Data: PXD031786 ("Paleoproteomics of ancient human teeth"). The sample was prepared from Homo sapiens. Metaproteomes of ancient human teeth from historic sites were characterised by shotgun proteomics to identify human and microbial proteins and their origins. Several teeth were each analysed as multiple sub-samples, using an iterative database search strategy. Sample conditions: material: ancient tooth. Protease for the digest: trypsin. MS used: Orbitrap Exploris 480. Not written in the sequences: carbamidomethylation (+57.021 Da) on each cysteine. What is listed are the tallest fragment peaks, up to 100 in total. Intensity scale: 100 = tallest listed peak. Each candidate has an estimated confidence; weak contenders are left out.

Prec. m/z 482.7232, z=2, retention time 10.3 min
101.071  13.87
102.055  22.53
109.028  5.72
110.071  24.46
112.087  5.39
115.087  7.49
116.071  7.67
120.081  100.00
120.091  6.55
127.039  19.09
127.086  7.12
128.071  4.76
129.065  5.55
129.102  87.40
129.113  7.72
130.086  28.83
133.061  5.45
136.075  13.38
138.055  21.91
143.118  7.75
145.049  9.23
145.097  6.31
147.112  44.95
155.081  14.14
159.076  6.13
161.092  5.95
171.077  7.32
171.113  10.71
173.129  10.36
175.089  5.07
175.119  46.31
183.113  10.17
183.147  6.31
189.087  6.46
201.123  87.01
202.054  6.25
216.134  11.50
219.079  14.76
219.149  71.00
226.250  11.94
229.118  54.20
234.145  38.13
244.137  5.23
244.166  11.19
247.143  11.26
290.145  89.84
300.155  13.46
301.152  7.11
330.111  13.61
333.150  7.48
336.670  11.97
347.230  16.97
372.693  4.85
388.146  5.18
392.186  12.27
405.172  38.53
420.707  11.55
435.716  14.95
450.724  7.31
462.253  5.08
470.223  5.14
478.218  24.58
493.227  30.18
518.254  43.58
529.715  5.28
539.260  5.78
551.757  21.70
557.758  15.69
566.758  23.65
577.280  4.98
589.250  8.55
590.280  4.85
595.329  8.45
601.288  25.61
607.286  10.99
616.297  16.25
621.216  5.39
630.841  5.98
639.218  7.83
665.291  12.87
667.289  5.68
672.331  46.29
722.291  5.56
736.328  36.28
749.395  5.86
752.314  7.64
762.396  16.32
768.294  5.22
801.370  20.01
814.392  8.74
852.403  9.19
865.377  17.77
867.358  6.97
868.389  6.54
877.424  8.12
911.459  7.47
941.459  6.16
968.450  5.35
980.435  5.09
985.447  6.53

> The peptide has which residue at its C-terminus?
Arginine [R].

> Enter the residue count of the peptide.
Length: 8 residues.

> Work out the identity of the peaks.
175.119  y1 +R
290.145  y2 +D
405.172  y3 +N[Deamidated]
518.254  y4 +L
665.291  y5 +M[Oxidation]
333.150  y5++
736.328  y6 +A
865.377  y7 +E
229.118  b2 +VE
300.155  b3 +A
388.146  y3-NH3
301.152  y5-CH4SO++
672.331  y6-CH4SO
801.370  y7-CH4SO
201.123  a2
450.724  prec-CH4SO++
102.055  imm(E)
112.087  imm(R-NH3)
129.113  imm(R)

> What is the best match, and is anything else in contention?
VEAM[Oxidation]LN[Deamidated]DR
How sure: high, 99%

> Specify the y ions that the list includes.
y1, y2, y3, y4, y5, y6 and y7.